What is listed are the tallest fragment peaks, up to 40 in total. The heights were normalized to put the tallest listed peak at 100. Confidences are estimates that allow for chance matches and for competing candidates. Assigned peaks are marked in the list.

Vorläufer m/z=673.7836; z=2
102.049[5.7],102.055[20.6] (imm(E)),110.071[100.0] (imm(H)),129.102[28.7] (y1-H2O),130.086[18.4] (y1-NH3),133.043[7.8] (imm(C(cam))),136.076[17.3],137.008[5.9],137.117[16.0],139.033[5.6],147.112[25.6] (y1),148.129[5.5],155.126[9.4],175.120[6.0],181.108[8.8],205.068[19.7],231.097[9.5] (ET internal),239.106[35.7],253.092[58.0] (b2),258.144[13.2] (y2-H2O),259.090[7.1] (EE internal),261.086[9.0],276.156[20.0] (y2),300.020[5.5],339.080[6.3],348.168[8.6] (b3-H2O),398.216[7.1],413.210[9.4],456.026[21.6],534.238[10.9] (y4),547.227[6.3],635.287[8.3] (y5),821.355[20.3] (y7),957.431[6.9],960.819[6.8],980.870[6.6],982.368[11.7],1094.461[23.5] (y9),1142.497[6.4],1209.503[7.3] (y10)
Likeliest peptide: HN[Deamidated]LC[Carbamidomethyl]GETEEEK - secure, 99%
Formula: C53H83N15O24S | Backbone bonds with an ion: 7 of 10 | Observed mass: 1345.553 Da | Order not shown by the fragments: L3-C4, G5-E6

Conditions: Source organism: Homo sapiens. Conditions of this sample: material: breast tumour tissue (FFPE) spiked with super-SILAC mix. Protease used: trypsin. Fragmentation was done with HCD.